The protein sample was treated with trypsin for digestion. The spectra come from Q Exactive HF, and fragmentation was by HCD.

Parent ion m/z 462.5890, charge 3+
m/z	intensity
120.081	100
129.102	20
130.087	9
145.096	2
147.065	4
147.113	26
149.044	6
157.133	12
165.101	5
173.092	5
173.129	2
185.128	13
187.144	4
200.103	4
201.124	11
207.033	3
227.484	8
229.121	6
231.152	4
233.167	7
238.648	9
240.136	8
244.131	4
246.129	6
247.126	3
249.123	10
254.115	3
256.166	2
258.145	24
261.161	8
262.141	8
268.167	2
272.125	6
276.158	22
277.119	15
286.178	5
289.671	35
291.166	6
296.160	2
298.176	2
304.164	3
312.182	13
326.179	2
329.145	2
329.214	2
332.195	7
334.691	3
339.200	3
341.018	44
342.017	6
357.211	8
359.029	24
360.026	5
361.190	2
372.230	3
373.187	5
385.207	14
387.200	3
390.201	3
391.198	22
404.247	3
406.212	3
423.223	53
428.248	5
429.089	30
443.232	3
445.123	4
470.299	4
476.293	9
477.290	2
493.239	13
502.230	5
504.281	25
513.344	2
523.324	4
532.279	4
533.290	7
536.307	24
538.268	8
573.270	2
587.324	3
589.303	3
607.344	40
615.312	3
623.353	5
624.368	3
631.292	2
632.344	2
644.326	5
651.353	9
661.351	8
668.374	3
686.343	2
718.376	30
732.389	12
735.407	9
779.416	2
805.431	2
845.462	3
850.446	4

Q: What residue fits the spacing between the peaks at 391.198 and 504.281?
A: The peaks are 113.083 apart, matching leucine or isoleucine (L/I) with residue mass 113.084.

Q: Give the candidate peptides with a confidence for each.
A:
1. FKDIFQAIFEK (very strong)

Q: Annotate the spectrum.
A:
y1 147.113
y2 276.158
y3 423.223
y4 536.307
y5 607.344
y6 735.407
b3 391.198
b4 504.281
b5 651.353
b5 2+ 326.179
b7 850.446
y1-H2O 129.102
y1-NH3 130.087
y2-H2O 258.145
y6-NH3 718.376
b3-H2O 373.187
b4-NH3 2+ 244.131
a5 623.353
internal-AI-CO 157.133
internal-AI 185.128
internal-QA 200.103
internal-IF-CO 233.167
internal-FE-CO 249.123
internal-IF 261.161
internal-FE 277.119
internal-AIF 332.195
internal-KDI 357.211
internal-IFE 390.201
imm. F 120.081